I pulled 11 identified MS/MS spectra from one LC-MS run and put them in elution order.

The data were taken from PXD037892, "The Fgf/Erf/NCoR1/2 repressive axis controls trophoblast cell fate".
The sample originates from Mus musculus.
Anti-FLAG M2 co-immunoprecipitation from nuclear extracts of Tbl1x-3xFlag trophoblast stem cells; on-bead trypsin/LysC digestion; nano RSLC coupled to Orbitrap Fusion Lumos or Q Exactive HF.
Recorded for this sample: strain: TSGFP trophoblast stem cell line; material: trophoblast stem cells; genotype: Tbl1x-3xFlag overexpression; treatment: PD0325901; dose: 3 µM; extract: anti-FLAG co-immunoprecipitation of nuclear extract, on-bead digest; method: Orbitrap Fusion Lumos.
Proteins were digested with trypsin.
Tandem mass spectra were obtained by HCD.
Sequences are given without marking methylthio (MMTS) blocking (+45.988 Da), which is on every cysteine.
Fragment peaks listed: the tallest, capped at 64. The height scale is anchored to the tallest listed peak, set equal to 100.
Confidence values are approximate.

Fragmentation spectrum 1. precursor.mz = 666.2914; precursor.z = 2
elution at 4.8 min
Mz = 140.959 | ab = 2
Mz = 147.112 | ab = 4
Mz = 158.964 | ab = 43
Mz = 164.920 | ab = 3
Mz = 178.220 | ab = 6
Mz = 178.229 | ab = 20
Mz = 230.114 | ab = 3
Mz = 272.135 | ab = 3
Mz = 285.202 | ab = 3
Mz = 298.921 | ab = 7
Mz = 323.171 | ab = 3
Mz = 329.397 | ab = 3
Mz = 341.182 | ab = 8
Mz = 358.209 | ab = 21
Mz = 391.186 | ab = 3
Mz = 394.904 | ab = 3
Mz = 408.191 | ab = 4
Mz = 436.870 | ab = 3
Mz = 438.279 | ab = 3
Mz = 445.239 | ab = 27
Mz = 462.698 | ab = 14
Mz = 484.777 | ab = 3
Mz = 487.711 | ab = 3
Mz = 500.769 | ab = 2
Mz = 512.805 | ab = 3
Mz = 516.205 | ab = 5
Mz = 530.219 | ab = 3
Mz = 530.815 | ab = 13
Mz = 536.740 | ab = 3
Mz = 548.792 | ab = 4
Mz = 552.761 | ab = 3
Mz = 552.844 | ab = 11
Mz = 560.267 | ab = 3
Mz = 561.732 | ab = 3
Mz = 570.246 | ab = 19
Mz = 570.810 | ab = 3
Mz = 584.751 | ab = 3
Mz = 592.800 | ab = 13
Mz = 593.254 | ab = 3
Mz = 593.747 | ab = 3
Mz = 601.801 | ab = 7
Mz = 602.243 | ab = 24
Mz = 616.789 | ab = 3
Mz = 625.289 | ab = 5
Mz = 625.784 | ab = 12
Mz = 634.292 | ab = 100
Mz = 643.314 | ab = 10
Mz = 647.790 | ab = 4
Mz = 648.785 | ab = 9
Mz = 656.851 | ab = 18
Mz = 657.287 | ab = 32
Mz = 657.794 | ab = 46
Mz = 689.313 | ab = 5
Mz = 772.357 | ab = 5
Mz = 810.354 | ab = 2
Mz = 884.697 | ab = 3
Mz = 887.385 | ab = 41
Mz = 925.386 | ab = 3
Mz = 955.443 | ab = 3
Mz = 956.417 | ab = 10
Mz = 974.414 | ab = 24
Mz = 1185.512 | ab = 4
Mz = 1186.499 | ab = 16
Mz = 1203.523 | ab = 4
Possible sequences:
1) RDEDRHDM(ox)NK [90%]
Monoisotopic mass: 1330.5684 Da; Intensity explained: 31%
Fragment ions: 147.112 [y1+], 272.135 [b2+], 408.191 [y3+], 462.698 [b7++], 516.205 [b4+], 634.292 [parent-CH4SO++], 657.287 [parent-H2O++], 657.794 [parent-H2O++ isotope]

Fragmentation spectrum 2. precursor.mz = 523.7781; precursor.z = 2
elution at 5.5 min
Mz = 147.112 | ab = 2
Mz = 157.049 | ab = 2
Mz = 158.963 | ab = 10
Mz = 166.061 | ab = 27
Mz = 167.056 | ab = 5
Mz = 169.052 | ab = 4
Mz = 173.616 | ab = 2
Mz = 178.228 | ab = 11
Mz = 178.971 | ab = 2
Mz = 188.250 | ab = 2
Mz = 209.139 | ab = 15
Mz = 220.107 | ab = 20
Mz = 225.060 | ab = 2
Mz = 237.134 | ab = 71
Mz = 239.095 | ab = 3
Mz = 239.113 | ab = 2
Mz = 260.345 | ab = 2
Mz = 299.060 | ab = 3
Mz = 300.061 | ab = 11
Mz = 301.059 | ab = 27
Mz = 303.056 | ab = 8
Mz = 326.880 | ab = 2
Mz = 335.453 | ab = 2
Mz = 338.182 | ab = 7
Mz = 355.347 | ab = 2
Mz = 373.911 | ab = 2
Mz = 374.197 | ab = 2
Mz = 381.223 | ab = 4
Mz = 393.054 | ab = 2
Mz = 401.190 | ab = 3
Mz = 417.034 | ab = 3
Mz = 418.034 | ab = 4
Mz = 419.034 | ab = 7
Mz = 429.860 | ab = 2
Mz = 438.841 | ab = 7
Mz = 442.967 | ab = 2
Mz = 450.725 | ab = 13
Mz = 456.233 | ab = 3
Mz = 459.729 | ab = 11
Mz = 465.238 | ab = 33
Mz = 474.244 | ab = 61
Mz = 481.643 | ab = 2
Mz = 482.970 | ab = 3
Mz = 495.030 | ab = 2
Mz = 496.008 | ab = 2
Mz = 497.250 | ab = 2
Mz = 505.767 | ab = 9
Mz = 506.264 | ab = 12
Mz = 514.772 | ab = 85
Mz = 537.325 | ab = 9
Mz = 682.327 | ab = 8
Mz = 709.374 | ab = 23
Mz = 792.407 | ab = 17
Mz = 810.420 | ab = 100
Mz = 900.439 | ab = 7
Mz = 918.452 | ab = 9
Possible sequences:
1) VHTGDRPHK [99%]
Monoisotopic mass: 1045.5417 Da; Intensity explained: 65%
Fragment ions: 147.112 [y1+], 209.139 [a2+], 237.134 [b2+], 239.113 [int HT], 338.182 [b3+], 381.223 [y3+], 450.725 [b8++], 465.238 [y8-H2O++], 474.244 [y8++], 514.772 [parent-H2O++], 537.325 [y4+], 709.374 [y6+], 792.407 [y7-H2O+], 810.420 [y7+], 900.439 [b8+]

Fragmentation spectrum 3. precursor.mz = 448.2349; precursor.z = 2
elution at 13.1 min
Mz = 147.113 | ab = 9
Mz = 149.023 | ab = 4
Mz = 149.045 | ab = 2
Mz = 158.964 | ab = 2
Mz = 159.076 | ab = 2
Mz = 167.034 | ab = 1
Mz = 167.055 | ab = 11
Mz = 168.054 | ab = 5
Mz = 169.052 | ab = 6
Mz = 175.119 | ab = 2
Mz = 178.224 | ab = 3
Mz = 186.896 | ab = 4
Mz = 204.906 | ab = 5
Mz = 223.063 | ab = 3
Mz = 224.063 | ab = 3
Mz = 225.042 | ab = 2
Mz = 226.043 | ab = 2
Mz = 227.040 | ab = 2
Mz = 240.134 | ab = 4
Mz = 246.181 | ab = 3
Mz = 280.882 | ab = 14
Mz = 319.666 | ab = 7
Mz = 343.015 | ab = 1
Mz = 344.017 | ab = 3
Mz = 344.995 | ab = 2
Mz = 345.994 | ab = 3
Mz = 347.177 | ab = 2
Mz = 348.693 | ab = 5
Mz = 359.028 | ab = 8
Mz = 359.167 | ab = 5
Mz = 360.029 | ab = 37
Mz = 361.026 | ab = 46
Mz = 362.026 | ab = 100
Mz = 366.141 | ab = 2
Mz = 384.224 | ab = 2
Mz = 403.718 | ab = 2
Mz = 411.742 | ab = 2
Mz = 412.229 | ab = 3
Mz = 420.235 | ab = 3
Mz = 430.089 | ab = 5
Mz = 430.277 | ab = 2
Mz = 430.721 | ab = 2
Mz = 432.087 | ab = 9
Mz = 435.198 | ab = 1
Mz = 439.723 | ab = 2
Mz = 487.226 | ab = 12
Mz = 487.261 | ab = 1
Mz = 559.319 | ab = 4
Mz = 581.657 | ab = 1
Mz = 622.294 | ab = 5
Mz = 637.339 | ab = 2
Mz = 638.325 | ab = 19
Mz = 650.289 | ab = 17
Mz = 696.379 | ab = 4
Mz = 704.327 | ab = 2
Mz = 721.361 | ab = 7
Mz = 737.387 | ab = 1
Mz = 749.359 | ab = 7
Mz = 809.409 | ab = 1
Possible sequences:
1) RSDQYVK [90%]
Monoisotopic mass: 894.4559 Da; Intensity explained: 16%
Fragment ions: 147.113 [y1+], 246.181 [y2+], 359.167 [b3+], 439.723 [parent-NH3++], 487.226 [b4+], 622.294 [a5+], 650.289 [b5+], 721.361 [a6+], 749.359 [b6+]

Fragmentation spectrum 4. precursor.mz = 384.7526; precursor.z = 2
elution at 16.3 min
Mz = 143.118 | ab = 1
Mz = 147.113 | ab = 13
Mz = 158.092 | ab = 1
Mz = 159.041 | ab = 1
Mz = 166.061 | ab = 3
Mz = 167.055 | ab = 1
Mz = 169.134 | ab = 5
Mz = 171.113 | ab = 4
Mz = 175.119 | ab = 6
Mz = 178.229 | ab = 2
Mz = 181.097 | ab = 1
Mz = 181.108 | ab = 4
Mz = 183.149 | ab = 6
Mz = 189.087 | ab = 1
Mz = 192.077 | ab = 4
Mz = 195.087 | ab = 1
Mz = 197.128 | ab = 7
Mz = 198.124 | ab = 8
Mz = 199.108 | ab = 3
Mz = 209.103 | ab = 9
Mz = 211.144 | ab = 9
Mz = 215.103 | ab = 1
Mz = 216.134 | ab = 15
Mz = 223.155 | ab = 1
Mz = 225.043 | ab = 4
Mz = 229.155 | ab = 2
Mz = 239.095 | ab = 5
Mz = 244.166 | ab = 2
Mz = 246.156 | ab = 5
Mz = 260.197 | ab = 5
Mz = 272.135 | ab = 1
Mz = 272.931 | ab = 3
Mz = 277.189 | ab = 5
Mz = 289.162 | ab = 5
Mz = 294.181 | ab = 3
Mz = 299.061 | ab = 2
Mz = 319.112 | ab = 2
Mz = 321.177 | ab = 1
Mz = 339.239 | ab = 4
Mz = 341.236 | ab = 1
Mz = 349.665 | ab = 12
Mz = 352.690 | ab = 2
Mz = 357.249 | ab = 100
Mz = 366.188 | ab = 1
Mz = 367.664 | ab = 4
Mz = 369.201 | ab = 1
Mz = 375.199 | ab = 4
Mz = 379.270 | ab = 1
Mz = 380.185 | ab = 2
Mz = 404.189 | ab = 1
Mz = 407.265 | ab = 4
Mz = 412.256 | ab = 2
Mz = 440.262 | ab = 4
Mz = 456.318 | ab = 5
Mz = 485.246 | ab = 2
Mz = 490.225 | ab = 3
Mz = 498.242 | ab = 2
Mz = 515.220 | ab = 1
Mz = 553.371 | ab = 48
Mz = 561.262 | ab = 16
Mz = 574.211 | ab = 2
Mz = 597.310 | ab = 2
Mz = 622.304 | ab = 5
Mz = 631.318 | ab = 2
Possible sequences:
1) SKPVPLK [99%]
Monoisotopic mass: 767.4905 Da; Intensity explained: 63%
Fragment ions: 147.113 [y1+], 169.134 [int PV-CO], 183.149 [int PL-CO], 197.128 [int PV], 198.124 [b2-H2O+], 199.108 [b2-NH3+], 211.144 [int PL], 216.134 [b2+], 260.197 [y2+], 277.189 [y5++], 294.181 [int PVP], 339.239 [y3-H2O+], 341.236 [y6++], 357.249 [y3+], 407.265 [int PVPL], 412.256 [b4+], 456.318 [y4+], 553.371 [y5+]

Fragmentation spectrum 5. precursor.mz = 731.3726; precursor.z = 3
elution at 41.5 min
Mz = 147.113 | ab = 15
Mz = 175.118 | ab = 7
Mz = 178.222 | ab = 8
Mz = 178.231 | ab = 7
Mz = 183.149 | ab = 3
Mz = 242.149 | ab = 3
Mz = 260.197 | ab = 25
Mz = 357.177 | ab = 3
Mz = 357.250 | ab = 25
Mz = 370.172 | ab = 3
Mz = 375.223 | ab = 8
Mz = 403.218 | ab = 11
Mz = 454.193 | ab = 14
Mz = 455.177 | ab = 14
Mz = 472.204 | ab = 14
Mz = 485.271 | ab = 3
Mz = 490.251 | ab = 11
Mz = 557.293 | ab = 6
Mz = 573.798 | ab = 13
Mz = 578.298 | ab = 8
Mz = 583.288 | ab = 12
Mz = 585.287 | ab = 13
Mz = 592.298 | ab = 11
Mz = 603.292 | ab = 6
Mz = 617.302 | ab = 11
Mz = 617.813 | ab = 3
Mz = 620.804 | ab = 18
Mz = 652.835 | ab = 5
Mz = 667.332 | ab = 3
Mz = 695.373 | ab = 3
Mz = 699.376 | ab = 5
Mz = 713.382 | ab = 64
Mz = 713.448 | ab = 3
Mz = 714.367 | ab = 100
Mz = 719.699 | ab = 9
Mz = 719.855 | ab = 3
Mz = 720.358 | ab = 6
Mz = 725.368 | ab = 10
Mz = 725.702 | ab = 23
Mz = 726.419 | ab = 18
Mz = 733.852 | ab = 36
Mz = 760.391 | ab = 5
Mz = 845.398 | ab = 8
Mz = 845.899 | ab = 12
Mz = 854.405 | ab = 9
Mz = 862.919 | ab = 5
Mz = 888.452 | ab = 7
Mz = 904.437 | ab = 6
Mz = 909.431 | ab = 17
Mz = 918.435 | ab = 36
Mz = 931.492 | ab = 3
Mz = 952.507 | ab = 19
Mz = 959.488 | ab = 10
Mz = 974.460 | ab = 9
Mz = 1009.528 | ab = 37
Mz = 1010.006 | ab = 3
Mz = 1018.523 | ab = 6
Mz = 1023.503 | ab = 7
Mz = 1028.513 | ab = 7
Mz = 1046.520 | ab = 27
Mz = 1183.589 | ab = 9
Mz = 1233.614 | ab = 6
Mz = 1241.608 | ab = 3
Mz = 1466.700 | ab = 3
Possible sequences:
1) RALSASSSQASHGPEPGSQPLK [99%]
Monoisotopic mass: 2191.0982 Da; Intensity explained: 54%
Fragment ions: 147.113 [y1+], 260.197 [y2+], 357.250 [y3+], 370.172 [int PGSQ], 573.798 [y11++], 583.288 [b12-H2O++], 592.298 [b12++], 620.804 [b13++], 652.835 [y13++], 725.368 [parent-H2O+++], 725.702 [parent-NH3+++], 726.419 [y7+], 733.852 [b15++], 760.391 [b8+], 845.398 [b18-H2O++], 845.899 [b18-NH3++], 854.405 [b18++], 888.452 [b9+], 909.431 [b19-H2O++], 918.435 [b19++], 931.492 [a10+], 952.507 [y9+], 959.488 [b10+], 1009.528 [y10+], 1018.523 [a11+], 1023.503 [b21++], 1028.513 [b11-H2O+], 1046.520 [b11+], 1183.589 [b12+], 1233.614 [y12+], 1466.700 [b15+]

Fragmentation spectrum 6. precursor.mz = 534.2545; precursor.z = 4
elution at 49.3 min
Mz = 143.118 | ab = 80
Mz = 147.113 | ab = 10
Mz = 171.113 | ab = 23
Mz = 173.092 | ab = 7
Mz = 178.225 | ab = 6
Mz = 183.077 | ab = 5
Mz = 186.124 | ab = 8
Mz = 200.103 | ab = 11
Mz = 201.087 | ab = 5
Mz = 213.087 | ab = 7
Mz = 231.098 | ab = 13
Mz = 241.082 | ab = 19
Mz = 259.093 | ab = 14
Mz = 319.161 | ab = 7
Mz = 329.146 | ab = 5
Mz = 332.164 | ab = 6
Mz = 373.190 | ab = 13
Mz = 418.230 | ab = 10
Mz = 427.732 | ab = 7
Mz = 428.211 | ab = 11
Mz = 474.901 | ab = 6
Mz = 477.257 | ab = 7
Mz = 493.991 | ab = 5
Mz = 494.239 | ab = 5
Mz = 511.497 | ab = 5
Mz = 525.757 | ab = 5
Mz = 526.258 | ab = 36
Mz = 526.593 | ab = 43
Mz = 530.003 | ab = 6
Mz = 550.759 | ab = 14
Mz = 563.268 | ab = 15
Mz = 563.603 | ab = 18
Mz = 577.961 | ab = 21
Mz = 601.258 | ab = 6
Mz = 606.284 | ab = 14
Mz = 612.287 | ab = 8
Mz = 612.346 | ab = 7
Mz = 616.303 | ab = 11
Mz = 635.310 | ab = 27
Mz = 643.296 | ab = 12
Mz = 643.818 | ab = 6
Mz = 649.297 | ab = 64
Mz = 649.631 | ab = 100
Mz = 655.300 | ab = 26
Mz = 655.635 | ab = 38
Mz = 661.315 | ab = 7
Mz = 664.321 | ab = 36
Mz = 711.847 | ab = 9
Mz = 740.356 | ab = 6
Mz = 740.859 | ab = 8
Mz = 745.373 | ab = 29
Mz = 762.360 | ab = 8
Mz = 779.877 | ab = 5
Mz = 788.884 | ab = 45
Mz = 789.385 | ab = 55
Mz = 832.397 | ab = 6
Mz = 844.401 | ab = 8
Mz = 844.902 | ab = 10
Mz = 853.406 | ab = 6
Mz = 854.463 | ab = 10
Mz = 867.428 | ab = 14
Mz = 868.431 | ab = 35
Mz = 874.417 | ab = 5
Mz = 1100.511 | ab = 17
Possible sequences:
1) GLEEEPGHGKPEEPTEVGDK [99%]
Monoisotopic mass: 2132.9862 Da; Intensity explained: 45%
Fragment ions: 143.118 [a2+], 147.113 [y1+], 171.113 [b2+], 319.161 [y3+], 373.190 [y7++], 418.230 [y4+], 474.901 [y13+++], 477.257 [int PGHGK], 526.258 [y15+++], 526.593 [y15+++ isotope], 530.003 [parent-NH3++++], 550.759 [y10++], 612.287 [y17+++], 655.300 [b6+], 711.847 [y13++], 740.356 [y14++], 740.859 [y14++ isotope], 745.373 [y7+], 779.877 [y15-H2O++], 788.884 [y15++], 789.385 [y15++ isotope], 844.401 [y16-H2O++], 844.902 [y16-H2O++ isotope], 853.406 [y16++], 874.417 [y8+], 1100.511 [y10+]

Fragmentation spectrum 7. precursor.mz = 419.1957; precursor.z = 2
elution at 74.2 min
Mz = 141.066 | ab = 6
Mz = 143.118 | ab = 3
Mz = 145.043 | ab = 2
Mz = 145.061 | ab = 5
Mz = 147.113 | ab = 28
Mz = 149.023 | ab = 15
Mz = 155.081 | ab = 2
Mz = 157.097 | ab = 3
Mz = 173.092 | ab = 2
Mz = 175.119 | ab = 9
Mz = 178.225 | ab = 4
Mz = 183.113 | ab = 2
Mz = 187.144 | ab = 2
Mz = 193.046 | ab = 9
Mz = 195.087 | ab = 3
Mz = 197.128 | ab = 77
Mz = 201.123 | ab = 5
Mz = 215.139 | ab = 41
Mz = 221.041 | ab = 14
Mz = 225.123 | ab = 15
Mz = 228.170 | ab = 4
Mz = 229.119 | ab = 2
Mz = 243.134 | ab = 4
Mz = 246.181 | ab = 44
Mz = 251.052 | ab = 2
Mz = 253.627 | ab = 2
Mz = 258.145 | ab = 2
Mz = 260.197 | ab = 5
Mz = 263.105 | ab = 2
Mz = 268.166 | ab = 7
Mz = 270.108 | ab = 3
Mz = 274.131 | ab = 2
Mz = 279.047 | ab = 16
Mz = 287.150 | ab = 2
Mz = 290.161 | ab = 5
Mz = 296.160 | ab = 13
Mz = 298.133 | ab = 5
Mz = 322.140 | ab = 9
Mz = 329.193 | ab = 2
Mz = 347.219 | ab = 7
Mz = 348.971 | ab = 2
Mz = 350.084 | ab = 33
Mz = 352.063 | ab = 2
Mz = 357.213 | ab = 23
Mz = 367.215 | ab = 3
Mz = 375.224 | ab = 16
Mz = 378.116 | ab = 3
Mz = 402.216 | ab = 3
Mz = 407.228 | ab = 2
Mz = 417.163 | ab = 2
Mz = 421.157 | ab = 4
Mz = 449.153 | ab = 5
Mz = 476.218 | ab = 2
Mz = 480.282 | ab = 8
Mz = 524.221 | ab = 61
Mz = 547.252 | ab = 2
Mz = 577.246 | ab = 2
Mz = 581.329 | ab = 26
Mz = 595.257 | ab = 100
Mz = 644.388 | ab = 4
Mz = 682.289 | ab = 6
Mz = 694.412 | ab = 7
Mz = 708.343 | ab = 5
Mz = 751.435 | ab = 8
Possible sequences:
1) ELACEVK [99%]
Monoisotopic mass: 836.3772 Da; Intensity explained: 63%
Fragment ions: 147.113 [y1+], 193.046 [int AC-CO], 201.123 [int EV-CO], 215.139 [a2+], 221.041 [int AC], 225.123 [b2-H2O+], 228.170 [y2-H2O+], 229.119 [int EV], 243.134 [b2+], 246.181 [y2+], 251.052 [int CE-CO], 279.047 [int CE], 296.160 [b3-H2O+], 298.133 [y5++], 350.084 [int ACE], 357.213 [y3-H2O+], 375.224 [y3+], 378.116 [int CEV], 449.153 [int ACEV], 524.221 [y4+], 577.246 [y5-H2O+], 595.257 [y5+], 708.343 [y6+]

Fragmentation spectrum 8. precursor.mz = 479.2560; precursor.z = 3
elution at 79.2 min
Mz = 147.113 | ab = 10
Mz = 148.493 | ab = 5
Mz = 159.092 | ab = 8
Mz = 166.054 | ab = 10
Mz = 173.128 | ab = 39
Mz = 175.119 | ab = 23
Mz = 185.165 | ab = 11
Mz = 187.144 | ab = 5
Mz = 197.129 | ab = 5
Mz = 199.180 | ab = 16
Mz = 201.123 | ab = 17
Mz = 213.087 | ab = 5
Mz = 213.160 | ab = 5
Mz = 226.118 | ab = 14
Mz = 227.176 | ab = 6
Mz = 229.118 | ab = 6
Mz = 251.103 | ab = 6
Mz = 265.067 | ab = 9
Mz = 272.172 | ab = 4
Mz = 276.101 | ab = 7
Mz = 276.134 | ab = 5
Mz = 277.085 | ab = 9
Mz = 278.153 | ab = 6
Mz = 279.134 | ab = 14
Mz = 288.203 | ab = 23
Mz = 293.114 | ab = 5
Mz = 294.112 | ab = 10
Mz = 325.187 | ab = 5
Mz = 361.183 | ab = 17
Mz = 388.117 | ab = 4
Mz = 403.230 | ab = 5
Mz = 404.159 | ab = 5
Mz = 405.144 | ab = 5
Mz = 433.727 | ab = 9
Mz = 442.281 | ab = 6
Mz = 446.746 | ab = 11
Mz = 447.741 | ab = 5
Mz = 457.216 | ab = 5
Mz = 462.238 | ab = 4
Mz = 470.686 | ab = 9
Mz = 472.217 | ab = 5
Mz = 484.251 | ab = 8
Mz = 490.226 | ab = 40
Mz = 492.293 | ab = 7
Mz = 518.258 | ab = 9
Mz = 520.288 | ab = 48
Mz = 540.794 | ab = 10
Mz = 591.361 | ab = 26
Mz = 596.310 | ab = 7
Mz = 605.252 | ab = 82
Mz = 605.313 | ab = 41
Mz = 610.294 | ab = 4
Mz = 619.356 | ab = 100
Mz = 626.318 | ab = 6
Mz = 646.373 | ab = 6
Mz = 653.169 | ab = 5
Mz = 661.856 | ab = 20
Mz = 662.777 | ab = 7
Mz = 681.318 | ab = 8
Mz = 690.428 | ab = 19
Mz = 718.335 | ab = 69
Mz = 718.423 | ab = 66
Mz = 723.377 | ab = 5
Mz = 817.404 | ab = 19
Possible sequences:
1) RVTYVVLDEADR [99%]
Monoisotopic mass: 1434.7467 Da; Intensity explained: 60%
Fragment ions: 173.128 [int VT-CO], 175.119 [y1+], 185.165 [int VL-CO], 201.123 [int VT], 213.160 [int VL], 229.118 [int LD], 361.183 [y3+], 472.217 [y4-H2O+], 490.226 [y4+], 492.293 [a4+], 520.288 [b4+], 591.361 [a5+], 605.252 [y5+], 619.356 [b5+], 690.428 [a6+], 718.335 [y6+], 718.423 [b6+], 817.404 [y7+]

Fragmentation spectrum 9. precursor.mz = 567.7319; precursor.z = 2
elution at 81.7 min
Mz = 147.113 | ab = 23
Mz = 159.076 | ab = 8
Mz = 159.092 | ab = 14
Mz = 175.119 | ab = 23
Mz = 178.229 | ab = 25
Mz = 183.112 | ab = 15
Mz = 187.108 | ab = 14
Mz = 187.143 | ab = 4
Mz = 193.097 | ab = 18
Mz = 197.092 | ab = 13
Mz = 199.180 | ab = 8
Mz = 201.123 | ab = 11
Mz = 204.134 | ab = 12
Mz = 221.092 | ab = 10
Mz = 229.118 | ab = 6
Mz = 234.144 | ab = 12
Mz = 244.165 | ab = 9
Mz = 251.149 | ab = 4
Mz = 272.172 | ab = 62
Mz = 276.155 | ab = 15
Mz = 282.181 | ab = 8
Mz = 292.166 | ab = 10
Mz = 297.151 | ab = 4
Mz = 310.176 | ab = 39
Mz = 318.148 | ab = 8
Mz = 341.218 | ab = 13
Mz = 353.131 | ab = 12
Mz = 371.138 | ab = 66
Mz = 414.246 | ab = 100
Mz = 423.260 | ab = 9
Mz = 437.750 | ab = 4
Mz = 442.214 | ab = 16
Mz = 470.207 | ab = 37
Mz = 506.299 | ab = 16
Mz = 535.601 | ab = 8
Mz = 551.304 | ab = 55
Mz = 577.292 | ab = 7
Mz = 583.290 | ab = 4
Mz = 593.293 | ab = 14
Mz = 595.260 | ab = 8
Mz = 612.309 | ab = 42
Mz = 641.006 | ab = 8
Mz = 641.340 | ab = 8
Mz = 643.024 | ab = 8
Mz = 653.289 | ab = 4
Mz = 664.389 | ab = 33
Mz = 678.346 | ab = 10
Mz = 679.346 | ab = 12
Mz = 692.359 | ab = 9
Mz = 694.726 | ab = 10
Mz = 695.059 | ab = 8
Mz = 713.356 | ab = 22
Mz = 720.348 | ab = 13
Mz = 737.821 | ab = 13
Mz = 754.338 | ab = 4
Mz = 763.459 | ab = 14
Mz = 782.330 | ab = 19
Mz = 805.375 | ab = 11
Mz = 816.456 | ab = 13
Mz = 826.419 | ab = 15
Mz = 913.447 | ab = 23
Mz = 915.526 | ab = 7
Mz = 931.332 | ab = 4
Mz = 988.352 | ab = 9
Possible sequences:
1) RYICAECGK [90%]
Monoisotopic mass: 1133.4490 Da; Intensity explained: 10%
Fragment ions: 147.113 [y1+], 187.108 [y2-NH3+], 204.134 [y2+], 353.131 [y3+], 653.289 [b5+], 754.338 [a6+], 782.330 [b6+], 931.332 [b7+], 988.352 [b8+]

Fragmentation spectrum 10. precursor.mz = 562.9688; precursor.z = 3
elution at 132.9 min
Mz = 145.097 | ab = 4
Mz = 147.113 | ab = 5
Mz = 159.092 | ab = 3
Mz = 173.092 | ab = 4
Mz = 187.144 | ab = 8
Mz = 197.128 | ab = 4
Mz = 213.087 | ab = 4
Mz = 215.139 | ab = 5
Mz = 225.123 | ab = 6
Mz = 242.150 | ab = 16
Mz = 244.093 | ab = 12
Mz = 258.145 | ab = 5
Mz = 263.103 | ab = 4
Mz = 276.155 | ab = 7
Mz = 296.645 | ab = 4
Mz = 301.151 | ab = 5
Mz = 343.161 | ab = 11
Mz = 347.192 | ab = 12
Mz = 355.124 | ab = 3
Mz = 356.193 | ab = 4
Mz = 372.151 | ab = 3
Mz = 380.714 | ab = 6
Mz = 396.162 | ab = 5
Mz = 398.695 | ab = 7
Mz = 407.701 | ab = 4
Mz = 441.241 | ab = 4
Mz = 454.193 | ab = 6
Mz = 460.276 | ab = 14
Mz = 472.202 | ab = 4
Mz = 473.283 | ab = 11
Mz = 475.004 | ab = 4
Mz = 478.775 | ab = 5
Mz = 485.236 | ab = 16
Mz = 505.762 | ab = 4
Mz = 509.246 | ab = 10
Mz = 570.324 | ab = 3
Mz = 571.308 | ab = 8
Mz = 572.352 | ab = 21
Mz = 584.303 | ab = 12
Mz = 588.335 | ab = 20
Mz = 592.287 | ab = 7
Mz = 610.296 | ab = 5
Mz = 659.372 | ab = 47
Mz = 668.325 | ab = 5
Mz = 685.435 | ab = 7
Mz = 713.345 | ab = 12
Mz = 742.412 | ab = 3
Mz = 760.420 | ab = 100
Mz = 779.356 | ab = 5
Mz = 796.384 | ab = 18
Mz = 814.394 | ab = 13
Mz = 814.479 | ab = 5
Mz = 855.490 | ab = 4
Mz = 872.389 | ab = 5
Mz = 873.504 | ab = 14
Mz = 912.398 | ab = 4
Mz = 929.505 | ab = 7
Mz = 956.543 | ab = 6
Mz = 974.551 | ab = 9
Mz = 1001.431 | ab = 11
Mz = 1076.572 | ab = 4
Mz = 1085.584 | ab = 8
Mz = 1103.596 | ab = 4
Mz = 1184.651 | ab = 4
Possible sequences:
1) LQNEVETLTAQLAEK [99%]
Monoisotopic mass: 1685.8836 Da; Intensity explained: 74%
Fragment ions: 145.097 [int TA-CO], 147.113 [y1+], 173.092 [int TA], 187.144 [int TL-CO], 197.128 [int TL-H2O], 215.139 [int TL], 225.123 [b2-NH3+], 242.150 [b2+], 244.093 [int NE], 258.145 [y2-H2O+], 276.155 [y2+], 301.151 [int TAQ], 343.161 [int NEV], 347.192 [y3+], 356.193 [b3+], 372.151 [int QNE], 380.714 [y7++], 460.276 [y4+], 472.202 [int NEVE], 478.775 [y9-H2O++], 485.236 [b4+], 570.324 [y5-H2O+], 571.308 [y5-NH3+], 584.303 [b5+], 588.335 [y5+], 659.372 [y6+], 713.345 [b6+], 742.412 [y7-H2O+], 760.420 [y7+], 796.384 [b7-H2O+], 814.394 [b7+], 855.490 [y8-H2O+], 873.504 [y8+], 956.543 [y9-H2O+], 974.551 [y9+], 1085.584 [y10-H2O+], 1103.596 [y10+], 1184.651 [y11-H2O+]

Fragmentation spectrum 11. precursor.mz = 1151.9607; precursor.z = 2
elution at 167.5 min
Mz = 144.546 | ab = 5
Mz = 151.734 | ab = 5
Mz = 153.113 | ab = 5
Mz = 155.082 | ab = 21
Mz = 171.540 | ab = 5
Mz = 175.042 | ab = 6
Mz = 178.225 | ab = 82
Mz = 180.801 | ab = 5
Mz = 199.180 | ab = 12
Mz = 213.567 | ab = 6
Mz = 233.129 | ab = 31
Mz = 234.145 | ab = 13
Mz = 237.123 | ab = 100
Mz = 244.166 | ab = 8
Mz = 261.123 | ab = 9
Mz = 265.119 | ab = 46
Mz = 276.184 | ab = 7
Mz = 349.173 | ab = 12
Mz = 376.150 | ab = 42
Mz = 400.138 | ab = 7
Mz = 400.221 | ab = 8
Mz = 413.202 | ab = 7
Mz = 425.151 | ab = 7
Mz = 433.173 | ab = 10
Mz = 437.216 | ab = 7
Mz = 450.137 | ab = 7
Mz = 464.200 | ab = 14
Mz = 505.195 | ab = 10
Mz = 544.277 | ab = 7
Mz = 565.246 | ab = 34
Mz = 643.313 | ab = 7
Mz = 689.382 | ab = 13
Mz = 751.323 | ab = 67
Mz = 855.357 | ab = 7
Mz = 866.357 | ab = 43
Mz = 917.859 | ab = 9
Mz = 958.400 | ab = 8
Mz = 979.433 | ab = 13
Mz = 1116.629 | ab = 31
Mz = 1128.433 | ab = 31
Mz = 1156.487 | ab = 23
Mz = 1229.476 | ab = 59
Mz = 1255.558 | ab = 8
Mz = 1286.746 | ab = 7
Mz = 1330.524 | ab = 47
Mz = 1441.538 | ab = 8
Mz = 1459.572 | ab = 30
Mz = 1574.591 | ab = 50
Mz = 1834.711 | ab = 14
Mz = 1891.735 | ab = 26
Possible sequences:
1) TYFGPYDETTCIDWTDDSK [99%]
Monoisotopic mass: 2301.9082 Da; Intensity explained: 70%
Fragment ions: 155.082 [int GP], 233.129 [int PY-CO], 234.145 [y2+], 237.123 [a2+], 261.123 [int PY], 265.119 [b2+], 349.173 [y3+], 376.150 [int PYD], 433.173 [int GPYD], 464.200 [y4+], 505.195 [int PYDE], 565.246 [y5+], 751.323 [y6+], 866.357 [y7+], 917.859 [y15++], 979.433 [y8+], 1128.433 [y9+], 1229.476 [y10+], 1330.524 [y11+], 1459.572 [y12+], 1574.591 [y13+], 1834.711 [y15+], 1891.735 [y16+]